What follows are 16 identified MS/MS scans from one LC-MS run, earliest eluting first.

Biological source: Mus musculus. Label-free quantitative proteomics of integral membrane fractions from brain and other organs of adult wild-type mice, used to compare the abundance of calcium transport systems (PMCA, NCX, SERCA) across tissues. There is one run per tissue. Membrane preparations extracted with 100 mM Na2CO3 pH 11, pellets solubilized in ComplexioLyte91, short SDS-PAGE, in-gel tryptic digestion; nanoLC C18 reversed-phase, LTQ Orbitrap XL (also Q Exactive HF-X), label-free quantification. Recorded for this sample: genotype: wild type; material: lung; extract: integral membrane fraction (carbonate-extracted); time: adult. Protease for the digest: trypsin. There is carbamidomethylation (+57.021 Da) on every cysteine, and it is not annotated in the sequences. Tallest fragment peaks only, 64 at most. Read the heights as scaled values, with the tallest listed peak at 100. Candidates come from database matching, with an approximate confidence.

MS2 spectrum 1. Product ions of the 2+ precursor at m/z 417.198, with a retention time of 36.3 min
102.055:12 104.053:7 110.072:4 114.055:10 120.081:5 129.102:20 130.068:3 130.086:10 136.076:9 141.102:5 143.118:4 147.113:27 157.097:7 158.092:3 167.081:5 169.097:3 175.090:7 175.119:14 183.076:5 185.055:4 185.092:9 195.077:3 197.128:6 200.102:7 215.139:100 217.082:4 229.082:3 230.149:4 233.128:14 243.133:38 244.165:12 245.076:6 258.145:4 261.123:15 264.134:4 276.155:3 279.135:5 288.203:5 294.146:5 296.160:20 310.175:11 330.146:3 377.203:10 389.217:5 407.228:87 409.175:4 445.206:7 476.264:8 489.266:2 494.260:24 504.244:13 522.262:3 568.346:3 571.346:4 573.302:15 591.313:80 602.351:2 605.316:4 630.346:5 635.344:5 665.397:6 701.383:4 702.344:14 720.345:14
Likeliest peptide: [+42.0106]-ADEVTEK
Conf.: 0.90
Explained peaks:
102.055 E immonium
114.055 b1
129.102 y1-H2O
130.086 y1-NH3
147.113 y1
229.082 b2
258.145 y2-H2O
276.155 y2
377.203 y3
605.316 y5
720.345 y6

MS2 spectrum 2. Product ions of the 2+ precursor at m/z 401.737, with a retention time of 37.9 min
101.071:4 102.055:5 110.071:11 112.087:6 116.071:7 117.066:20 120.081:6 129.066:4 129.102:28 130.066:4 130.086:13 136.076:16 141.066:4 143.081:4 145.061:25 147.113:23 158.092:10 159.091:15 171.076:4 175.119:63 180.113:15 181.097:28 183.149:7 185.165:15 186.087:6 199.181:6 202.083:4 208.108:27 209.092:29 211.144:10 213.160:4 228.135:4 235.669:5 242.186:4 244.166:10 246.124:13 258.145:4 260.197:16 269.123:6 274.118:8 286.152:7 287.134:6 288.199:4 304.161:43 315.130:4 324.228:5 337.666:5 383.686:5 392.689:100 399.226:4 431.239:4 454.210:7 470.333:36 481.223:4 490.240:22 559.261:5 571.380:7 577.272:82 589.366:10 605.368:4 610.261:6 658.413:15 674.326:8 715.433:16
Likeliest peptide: SGSTPILK
Conf.: 0.99
Explained peaks:
117.066 a2
129.102 y1-H2O
130.086 y1-NH3
145.061 b2
147.113 y1
235.669 y4++
242.186 y2-H2O
260.197 y2
315.130 b4-H2O
324.228 int(PIL)
399.226 int(STPI)
470.333 y4
571.380 y5
658.413 y6
715.433 y7

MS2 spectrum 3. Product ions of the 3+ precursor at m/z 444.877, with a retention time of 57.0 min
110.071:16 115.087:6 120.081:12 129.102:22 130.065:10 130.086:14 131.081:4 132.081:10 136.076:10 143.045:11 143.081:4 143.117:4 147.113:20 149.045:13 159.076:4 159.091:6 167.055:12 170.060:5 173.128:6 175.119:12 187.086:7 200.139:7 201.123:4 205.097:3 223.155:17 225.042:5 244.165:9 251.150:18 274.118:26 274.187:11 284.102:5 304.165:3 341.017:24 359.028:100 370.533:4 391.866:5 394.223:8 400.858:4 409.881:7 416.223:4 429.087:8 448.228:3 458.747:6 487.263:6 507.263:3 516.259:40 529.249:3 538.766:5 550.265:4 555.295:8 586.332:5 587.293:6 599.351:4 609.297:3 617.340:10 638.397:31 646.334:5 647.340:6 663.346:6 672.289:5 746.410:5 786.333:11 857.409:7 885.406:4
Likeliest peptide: DWDEVRGDNVK
Conf.: 0.99
Explained peaks:
129.102 y1-H2O
130.086 y1-NH3
147.113 y1
159.091 W immonium
274.118 a2
284.102 b2-H2O
394.223 y7++
458.747 y8++
516.259 y9++
609.297 y10++

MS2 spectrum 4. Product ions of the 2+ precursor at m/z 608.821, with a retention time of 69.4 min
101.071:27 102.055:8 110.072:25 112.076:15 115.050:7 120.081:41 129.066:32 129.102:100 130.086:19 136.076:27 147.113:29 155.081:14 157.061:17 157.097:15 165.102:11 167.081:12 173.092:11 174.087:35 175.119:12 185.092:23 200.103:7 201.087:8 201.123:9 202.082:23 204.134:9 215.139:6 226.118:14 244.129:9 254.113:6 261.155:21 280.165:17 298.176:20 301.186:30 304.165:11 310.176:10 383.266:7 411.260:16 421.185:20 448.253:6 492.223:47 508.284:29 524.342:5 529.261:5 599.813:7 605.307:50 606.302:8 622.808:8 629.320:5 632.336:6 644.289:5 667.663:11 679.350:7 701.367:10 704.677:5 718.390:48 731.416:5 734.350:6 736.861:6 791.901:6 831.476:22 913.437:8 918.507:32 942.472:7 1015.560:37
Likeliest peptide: NSPSLLIACNK
Conf.: 0.99
Explained peaks:
129.102 y1-H2O
130.086 y1-NH3
147.113 y1
174.087 a2
202.082 b2
244.129 y2-NH3
261.155 y2
280.165 int(PSL-H2O)
298.176 int(PSL)
411.260 int(PSLL)
421.185 y3
492.223 y4
508.284 y9++
524.342 int(PSLLI)
599.813 precursor-H2O++
605.307 y5
701.367 y6-NH3
718.390 y6
831.476 y7
918.507 y8
1015.560 y9

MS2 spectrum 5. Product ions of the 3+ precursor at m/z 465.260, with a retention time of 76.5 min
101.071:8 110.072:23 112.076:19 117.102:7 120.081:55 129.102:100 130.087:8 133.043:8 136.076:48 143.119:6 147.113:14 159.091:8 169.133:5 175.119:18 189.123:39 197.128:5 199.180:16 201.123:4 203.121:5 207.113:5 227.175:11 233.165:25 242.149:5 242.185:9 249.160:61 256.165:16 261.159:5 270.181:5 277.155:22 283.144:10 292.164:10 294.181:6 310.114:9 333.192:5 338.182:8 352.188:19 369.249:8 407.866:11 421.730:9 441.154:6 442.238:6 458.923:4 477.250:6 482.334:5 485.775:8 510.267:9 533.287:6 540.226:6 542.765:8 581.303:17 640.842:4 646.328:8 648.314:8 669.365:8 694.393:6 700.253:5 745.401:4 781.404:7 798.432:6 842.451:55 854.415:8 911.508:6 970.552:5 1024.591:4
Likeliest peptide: LFYKPVNQAWK
Conf.: 0.99
Explained peaks:
101.071 Q immonium
120.081 F immonium
129.102 y1-H2O
130.087 y1-NH3
136.076 Y immonium
147.113 y1
159.091 W immonium
233.165 a2
261.159 b2
333.192 y2
421.730 y7++
485.775 y8++
510.267 int(PVNQA)
640.842 y10++
646.328 y5
745.401 y6
842.451 y7
970.552 y8

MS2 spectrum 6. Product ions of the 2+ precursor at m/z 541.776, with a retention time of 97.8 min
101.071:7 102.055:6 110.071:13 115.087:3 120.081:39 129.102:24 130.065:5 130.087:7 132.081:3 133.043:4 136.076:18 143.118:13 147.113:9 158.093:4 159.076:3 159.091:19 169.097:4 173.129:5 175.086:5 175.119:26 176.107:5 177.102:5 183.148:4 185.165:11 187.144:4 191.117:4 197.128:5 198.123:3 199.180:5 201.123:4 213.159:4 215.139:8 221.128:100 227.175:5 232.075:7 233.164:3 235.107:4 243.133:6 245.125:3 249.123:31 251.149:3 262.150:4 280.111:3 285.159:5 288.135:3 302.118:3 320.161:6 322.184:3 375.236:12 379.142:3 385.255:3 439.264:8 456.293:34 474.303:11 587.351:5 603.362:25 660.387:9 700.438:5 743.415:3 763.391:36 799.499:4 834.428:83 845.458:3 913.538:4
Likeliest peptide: TFACFPALR
Conf.: 0.99
Explained peaks:
120.081 F immonium
133.043 C(cam) immonium
158.093 y1-NH3
169.097 int(PA)
175.119 y1
221.128 a2
232.075 int(AC)
249.123 b2
320.161 b3
379.142 int(FAC)
439.264 y4-NH3
456.293 y4
603.362 y5
763.391 y6
834.428 y7
Probable co-eluting peptide: KVFLSTTGGAWVISR, charge 3, m/z 541.31; its peaks: y2 262.150, b3 375.236, y4 474.303, y5 660.387, y8 845.458

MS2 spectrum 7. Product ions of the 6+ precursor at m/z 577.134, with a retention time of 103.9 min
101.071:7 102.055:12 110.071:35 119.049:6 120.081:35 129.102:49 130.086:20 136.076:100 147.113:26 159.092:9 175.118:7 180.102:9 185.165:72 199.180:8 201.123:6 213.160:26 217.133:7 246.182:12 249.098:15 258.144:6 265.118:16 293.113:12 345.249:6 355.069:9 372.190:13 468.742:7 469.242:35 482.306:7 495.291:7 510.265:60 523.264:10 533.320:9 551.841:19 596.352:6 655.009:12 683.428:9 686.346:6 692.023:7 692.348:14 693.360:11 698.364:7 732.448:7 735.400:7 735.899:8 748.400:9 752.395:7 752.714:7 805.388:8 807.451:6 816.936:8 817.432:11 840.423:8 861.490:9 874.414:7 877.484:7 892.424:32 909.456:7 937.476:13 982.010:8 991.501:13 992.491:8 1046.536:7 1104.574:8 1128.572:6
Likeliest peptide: LVSGIQHPGSAGVYETTQHFMDIKEHLHVVK
Conf.: 0.99
Explained peaks:
101.071 Q immonium
102.055 E immonium
110.071 H immonium
120.081 F immonium
129.102 y1-H2O
130.086 y1-NH3
136.076 Y immonium
147.113 y1
185.165 a2
213.160 b2
246.182 y2
258.144 int(KE)
265.118 int(YE-CO)
293.113 int(YE)
345.249 y3
469.242 int(PGSAGV)
482.306 y4
495.291 y8++
551.841 y9++
655.009 y16+++
732.448 y6
748.400 y12++
816.936 y13++
817.432 y13++ iso1
840.423 b17-H2O++
861.490 y7
909.456 b25+++
982.010 y16++
1046.536 y17++
1104.574 b12

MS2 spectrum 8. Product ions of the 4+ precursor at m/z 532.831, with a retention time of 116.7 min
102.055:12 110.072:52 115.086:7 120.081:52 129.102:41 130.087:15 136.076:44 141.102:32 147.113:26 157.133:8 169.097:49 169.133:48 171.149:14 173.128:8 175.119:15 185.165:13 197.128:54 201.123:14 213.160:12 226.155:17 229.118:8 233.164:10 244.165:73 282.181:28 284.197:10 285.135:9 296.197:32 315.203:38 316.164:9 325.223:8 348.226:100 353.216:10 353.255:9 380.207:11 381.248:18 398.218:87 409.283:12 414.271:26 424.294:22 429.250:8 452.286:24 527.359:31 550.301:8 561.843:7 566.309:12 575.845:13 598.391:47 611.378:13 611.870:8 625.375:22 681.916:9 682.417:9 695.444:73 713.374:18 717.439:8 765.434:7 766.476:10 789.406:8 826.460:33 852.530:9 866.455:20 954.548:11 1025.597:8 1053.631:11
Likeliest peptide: IFHPAFIKPVVLAPALVAPK
Conf.: 0.99
Explained peaks:
110.072 H immonium
120.081 F immonium
129.102 y1-H2O
130.087 y1-NH3
141.102 int(PA-CO)
147.113 y1
169.097 int(PA)
169.133 int(PV-CO)
185.165 int(VL-CO)
197.128 int(PV)
213.160 int(VL)
226.155 y2-H2O
233.164 a2
244.165 y2
282.181 int(LAP)
284.197 int(VLA)
285.135 int(FH)
296.197 int(PVV)
315.203 y3
316.164 int(PAF)
325.223 int(KPV)
348.226 y7++
353.216 int(LAPA)
380.207 b3-H2O
381.248 int(VLAP)
398.218 b3
409.283 int(PVVL)
414.271 y4
424.294 int(KPVV)
429.250 int(PAFI)
452.286 int(PALVA)
527.359 y5
566.309 b5
575.845 b10++
598.391 y6
625.375 b11++
681.916 b12++
682.417 b12++ iso1
695.444 y7
713.374 b6
717.439 b13++
766.476 y8
826.460 b7
954.548 b8

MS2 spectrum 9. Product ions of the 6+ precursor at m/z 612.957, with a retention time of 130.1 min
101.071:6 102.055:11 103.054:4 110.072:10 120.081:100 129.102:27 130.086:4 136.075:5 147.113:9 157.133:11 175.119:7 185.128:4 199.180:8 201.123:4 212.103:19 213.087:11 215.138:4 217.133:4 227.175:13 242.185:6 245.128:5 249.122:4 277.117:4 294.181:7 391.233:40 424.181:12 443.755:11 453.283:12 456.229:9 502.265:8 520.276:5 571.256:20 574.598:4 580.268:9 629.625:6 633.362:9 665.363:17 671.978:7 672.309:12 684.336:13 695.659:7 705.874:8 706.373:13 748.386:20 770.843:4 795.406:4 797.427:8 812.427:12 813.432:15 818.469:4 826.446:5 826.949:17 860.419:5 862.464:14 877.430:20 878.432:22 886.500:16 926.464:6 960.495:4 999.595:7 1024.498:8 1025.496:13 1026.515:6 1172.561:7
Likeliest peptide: HQEHHDDIKREDPTFQALEDFGTELIDSGHR
Conf.: 0.90
Explained peaks:
101.071 Q immonium
102.055 E immonium
110.072 H immonium
120.081 F immonium
175.119 y1
456.229 y4
571.256 y5
580.268 b14+++
671.978 b16+++
672.309 b16+++ iso1
684.336 y6
695.659 b17+++
770.843 b12++
797.427 y7
926.464 y8

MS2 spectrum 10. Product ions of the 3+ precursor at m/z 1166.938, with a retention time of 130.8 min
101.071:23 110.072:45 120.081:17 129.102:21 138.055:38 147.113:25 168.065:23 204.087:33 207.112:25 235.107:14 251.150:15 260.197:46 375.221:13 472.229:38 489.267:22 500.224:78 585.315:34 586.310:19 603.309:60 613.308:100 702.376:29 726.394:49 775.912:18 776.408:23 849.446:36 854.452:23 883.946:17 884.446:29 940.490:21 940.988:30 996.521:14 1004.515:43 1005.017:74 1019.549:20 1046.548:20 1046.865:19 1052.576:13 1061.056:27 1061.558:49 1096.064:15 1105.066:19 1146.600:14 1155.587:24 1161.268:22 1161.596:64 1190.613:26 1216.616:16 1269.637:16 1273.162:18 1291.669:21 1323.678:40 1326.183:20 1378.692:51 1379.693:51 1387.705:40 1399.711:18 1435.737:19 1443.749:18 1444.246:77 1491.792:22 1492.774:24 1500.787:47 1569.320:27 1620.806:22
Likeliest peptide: SFQHLLQTLNRPDSELQLSTGNGLFVNNDLK
Conf.: 0.99
Explained peaks:
101.071 Q immonium
110.072 H immonium
120.081 F immonium
129.102 y1-H2O
147.113 y1
207.112 a2
235.107 b2
251.150 int(HL)
260.197 y2
375.221 y3
472.229 a4
489.267 y4
500.224 b4
585.315 a5
603.309 y5
613.308 b5
702.376 y6
726.394 b6
775.912 b13++
776.408 b13++ iso1
849.446 y7
854.452 b7
883.946 b15++
884.446 b15++ iso1
940.490 b16++
940.988 b16++ iso1
1004.515 b17++
1005.017 b17++ iso1
1019.549 y9
1061.056 b18++
1061.558 b18++ iso1
1096.064 b19-NH3++
1161.268 precursor-NH3+++
1161.596 precursor-NH3+++ iso1
1190.613 y11
1291.669 y12
1378.692 y13
1379.693 y13 iso1
1443.749 y26++
1491.792 y14
1620.806 b14-NH3

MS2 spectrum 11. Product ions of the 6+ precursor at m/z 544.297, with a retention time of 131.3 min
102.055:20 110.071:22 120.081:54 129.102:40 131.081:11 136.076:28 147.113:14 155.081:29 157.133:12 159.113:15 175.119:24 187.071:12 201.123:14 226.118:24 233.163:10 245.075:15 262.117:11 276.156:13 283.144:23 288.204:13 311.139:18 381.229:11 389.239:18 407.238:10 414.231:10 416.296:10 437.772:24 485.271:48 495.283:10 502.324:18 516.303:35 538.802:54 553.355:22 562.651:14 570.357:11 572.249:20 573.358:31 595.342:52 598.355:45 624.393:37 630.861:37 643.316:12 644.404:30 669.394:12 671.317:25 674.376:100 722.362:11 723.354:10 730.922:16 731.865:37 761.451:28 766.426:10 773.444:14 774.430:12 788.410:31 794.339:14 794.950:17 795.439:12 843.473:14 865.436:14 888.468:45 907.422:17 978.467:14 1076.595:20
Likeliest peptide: KVADALANAAGHLDDLPGALSALSDLHAHKLR
Conf.: 0.99
Explained peaks:
110.071 H immonium
155.081 int(PG)
175.119 y1
187.071 int(AD)
201.123 int(LS)
226.118 int(PGA)
288.204 y2
381.229 y6++
414.231 b4
416.296 y3
437.772 y7++
485.271 b5
495.283 y8++
538.802 y9++
553.355 y4
562.651 y16+++
570.357 a6
595.342 y10++
598.355 b6
624.393 y5
630.861 y11++
669.394 b7
674.376 y12++
723.354 b15-NH3++
730.922 y13++
731.865 b15++
761.451 y6
766.426 y14++
788.410 b16++
794.950 y15++
843.473 y16++
865.436 b18++
888.468 y26+++
1076.595 y9

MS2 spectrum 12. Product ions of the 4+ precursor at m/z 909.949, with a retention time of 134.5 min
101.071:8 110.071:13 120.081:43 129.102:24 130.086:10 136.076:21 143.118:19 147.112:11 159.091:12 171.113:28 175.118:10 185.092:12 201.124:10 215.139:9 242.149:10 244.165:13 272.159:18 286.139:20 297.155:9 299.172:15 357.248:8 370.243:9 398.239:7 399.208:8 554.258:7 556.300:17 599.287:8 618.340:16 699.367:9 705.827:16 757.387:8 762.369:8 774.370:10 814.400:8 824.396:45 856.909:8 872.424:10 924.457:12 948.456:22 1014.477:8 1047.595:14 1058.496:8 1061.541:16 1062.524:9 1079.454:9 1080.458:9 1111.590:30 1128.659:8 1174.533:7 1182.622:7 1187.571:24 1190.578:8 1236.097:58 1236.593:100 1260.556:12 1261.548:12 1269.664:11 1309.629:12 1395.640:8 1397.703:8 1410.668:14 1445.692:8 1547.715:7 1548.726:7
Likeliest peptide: TTTMSLLTGLFPPTSGHAYIHGYEISQDMAQIR
Conf.: 0.90
Explained peaks:
101.071 Q immonium
110.071 H immonium
120.081 F immonium
136.076 Y immonium
175.118 y1
185.092 b2-H2O
272.159 int(LTG)
286.139 b3-H2O
618.340 y5
705.827 y12++
774.370 y13++
824.396 y22+++
948.456 y8
1061.541 y9
1187.571 y21++
1190.578 y10
1236.097 y22++
1236.593 y22++ iso1
1309.629 y23++
1410.668 y12
1547.715 y13
1548.726 y13 iso1
Probable co-eluting peptide: EALKDEYDDLSDLTPAQQETLSDWDSQFTFK, charge 4, m/z 909.67; its peaks: y1 147.112, y6 757.387, y8 1058.496, b9 1079.454, y10 1260.556

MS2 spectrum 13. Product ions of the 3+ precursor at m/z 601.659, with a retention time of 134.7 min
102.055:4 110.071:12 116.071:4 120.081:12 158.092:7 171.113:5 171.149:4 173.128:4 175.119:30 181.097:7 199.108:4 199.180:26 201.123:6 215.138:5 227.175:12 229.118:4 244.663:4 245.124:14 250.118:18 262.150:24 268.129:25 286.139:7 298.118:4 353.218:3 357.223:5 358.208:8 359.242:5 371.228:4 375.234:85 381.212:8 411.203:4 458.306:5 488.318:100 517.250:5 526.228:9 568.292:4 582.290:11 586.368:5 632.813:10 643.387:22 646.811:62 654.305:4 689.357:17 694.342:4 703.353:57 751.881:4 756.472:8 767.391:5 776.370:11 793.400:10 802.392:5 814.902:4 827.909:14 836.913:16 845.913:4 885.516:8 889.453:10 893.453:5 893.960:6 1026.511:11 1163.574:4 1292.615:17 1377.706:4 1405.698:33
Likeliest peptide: LENIDSFVELGQVALR
Conf.: 0.90
Explained peaks:
102.055 E immonium
120.081 F immonium
158.092 y1-NH3
175.119 y1
215.138 a2
359.242 y3
458.306 y4
586.368 y5
643.387 y6
654.305 b6-H2O
756.472 y7
885.516 y8

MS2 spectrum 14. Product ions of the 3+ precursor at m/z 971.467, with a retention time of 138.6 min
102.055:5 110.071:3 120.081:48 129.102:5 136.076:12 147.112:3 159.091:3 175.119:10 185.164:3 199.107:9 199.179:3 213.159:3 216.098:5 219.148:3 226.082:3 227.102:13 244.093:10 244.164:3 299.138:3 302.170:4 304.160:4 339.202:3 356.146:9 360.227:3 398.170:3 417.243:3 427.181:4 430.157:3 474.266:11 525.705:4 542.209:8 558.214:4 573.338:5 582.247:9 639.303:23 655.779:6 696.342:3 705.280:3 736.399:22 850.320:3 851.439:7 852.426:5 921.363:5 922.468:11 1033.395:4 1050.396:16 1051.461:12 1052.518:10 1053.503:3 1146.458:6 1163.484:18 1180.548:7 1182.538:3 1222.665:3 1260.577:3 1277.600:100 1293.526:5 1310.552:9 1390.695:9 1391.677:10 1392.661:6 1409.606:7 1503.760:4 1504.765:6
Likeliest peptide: NEGEGAYEAELFVIIPEEADYVGIER
Conf.: 0.99
Explained peaks:
102.055 E immonium
120.081 F immonium
136.076 Y immonium
175.119 y1
185.164 int(VI-CO)
199.107 int(PE-CO)
213.159 int(VI)
216.098 a2
226.082 b2-H2O
227.102 int(PE)
244.093 b2
304.160 y2
356.146 int(PEE)
360.227 int(LFV)
417.243 y3
427.181 int(PEEA)
430.157 b4
474.266 y4
542.209 int(PEEAD)
558.214 b6
573.338 y5
639.303 y11++
736.399 y6
850.320 b8
921.363 b9
922.468 y8
1050.396 b10
1146.458 b11-NH3
1163.484 b11
1180.548 y10
1260.577 y11-NH3
1277.600 y11
1293.526 b12-NH3
1310.552 b12
1390.695 y12
1409.606 b13
1503.760 y13
1504.765 y13 iso1

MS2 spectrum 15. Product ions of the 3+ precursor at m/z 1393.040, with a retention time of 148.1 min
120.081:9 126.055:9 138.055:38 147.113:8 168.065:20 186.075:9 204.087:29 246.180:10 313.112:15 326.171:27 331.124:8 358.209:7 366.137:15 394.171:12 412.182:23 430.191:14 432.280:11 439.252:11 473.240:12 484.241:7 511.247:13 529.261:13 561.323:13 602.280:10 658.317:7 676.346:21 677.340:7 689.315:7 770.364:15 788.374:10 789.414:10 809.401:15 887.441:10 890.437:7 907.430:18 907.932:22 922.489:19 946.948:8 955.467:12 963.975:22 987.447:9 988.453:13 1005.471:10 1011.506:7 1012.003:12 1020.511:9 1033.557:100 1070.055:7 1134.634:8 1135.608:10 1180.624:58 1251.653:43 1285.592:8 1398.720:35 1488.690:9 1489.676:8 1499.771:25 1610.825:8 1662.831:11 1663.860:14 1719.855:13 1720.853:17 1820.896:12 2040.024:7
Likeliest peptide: ENSVVFNNTPKEEPIDIIVFATGYTFAFPFLDESVVK
Conf.: 0.99
Explained peaks:
120.081 F immonium
147.113 y1
246.180 y2
313.112 b3-H2O
326.171 int(PID)
331.124 b3
358.209 int(PFL)
412.182 b4-H2O
430.191 b4
432.280 y4
439.252 int(PIDI)
473.240 int(PFLD)
484.241 int(PKEE)
511.247 b5-H2O
529.261 b5
561.323 y5
602.280 int(PFLDE)
658.317 b6-H2O
676.346 y6
689.315 int(PFLDES)
907.430 b16++
907.932 b16++ iso1
955.467 b17-NH3++
963.975 b17++
987.447 b9-H2O
1005.471 b9
1011.506 b18-H2O++
1012.003 b18-NH3++
1020.511 b18++
1033.557 y9
1070.055 b19++
1180.624 y10
1251.653 y11
1398.720 y12
1488.690 b13
1499.771 y13
1662.831 y14
1719.855 y15
1720.853 y15 iso1
1820.896 y16
2040.024 b18

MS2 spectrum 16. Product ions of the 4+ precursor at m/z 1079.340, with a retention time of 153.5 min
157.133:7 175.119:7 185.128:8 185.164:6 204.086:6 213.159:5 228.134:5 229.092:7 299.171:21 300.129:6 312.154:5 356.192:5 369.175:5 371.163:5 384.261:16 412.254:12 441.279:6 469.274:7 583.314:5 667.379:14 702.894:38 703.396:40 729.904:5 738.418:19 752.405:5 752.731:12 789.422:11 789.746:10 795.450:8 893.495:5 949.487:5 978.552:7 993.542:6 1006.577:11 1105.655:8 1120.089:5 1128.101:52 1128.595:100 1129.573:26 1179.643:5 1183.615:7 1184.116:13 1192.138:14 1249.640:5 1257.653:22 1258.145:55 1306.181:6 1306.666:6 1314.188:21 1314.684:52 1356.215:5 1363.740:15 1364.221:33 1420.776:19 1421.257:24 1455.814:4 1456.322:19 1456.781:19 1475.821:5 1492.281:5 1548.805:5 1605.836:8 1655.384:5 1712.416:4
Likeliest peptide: ALGGIGPVDLLVNNAALVIMQPFLEVTKEAFDRSFSVNLR
Conf.: 0.90
Explained peaks:
157.133 a2
175.119 y1
185.128 b2
228.134 int(LGG)
299.171 b4
300.129 int(NNA)
312.154 int(PVD)
369.175 int(GPVD)
384.261 a5
412.254 b5
441.279 a6
469.274 b6
752.405 y19+++
893.495 b10
949.487 y16++
978.552 y8
1006.577 b11
1105.655 b12
1128.101 y19++
1128.595 y19++ iso1
1183.615 y20-NH3++
1184.116 y20-NH3++ iso1
1192.138 y20++
1257.653 y21++
1258.145 y21++ iso1
1314.188 y22++
1314.684 y22++ iso1
1363.740 y23++
1475.821 b16